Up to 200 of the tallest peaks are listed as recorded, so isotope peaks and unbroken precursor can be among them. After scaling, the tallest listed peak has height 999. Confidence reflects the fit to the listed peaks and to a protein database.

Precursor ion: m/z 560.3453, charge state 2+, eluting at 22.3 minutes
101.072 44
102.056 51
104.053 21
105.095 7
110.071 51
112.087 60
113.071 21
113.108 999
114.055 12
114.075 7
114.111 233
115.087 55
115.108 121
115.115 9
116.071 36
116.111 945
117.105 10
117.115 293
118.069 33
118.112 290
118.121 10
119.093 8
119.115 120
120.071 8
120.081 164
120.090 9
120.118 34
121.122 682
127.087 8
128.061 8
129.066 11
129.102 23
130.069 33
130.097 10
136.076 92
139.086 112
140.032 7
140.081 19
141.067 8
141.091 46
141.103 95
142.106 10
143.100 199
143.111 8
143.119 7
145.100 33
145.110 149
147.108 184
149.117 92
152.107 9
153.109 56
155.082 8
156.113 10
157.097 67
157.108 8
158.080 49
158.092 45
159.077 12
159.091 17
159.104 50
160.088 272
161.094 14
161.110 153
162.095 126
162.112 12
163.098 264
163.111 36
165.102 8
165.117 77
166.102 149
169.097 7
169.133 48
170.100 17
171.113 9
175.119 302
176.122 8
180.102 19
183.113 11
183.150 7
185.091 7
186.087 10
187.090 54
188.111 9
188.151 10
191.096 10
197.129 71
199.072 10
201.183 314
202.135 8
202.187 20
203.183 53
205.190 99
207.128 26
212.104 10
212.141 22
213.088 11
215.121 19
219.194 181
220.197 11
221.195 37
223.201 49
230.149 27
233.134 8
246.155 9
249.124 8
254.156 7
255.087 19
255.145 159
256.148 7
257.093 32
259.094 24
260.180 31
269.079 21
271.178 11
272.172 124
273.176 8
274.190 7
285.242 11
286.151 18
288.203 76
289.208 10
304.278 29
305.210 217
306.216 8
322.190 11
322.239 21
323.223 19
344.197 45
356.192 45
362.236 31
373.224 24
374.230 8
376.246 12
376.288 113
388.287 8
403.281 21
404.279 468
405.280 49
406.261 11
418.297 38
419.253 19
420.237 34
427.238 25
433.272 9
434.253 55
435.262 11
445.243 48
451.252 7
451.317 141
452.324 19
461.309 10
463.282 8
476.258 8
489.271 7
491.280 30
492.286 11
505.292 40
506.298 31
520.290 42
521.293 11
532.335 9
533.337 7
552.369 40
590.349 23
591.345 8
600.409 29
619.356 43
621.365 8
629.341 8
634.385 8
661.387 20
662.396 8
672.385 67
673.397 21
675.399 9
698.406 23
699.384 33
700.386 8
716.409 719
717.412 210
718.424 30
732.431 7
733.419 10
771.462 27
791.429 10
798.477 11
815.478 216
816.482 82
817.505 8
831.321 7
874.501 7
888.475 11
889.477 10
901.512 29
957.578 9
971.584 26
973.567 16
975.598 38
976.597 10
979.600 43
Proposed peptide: (+304.21)-VPVFTPR
Confidence in the match: 99%
Modifications: an iTRAQ 8-plex tag on the N-terminus | Chemical formula: C46[13C]7H86N13[15N]O12 | Calculated mass: 1118.6755 Da | Precursor mass error: +0.5 ppm | Matched intensity: 50% | Bond coverage: 6 of 6 | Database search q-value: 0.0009 | Measured neutral mass: 1118.676 Da | Order not shown by the fragments: none
Interpreted peaks:
ion	m/z
y1 +R	175.119
y2 +P	272.172
y3 +T	373.224
y4 +F	520.290
y5 +V	619.356
y6 +P	716.409
b1 +(+304.21)-V	404.279
b3 +PV	600.409
y1-H2O	157.108
y1-NH3	158.092
y2-NH3	255.145
y3-NH3	356.192
y6-H2O	698.406
y6-NH3	699.384
a1	376.288
internal PVF	344.197
internal PVFT	445.243
immonium R-NH3	112.087
tag reporter	113.108
tag reporter	114.111
tag reporter	115.108
tag reporter	115.115
tag reporter	116.111
tag reporter	117.105
tag reporter	117.115
tag reporter	118.112
tag reporter	118.121
tag reporter	119.115
tag reporter	120.118
tag reporter	121.122
y1 isotope	176.122
y2-NH3 isotope	256.148
y2 isotope	273.176
y3 isotope	374.230
b1 isotope	405.280
y4 isotope	521.293
y6-NH3 isotope	700.386
y6 isotope	717.412

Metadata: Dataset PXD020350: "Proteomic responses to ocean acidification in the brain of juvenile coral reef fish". Organism: Acanthochromis polyacanthus. Sample details: material: whole brain; time: juvenile, 5 weeks old; extract: protein, tryptic peptides, SCX fractionated; mixed channels: control and elevated CO2 (short-term, long-term, inter-generational) for sensitive and tolerant parental phenotypes. Digestion enzyme: trypsin. What were the spectra measured on? Q Exactive HF.